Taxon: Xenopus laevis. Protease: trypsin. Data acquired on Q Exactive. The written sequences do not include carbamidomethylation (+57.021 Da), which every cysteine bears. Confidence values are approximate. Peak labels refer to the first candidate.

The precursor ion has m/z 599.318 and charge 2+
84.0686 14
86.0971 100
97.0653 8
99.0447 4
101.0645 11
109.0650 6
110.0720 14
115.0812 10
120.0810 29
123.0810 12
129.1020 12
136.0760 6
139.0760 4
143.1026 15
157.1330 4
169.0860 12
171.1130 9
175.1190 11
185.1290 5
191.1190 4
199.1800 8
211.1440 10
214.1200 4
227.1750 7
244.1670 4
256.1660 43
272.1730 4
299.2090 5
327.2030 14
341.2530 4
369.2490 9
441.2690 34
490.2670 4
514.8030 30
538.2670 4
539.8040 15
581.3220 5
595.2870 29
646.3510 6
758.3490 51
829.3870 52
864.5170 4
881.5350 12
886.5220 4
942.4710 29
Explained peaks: 86.10 Imm-L/I | 829.39 y7 | 758.35 y6 | 256.17 b3 | 942.47 y8 | 595.29 y5 | 175.12 y1 | 369.25 b4 | 199.18 internal IL-CO | 227.18 internal IL | 136.08 Imm-Y | 185.13 internal AI | 157.13 internal AI-CO | 341.25 a4 | 538.27 y4
Interpretation: AAILAYGTM(+31.99)VR (90%)
Modifications: dioxidation on M9; Theoretical neutral mass: 1196.6223 Da; Matched intensity: 53%; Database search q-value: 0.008; Neutral mass: 1196.621 Da; Residues whose order the peaks leave open: A1-I3, T8-V10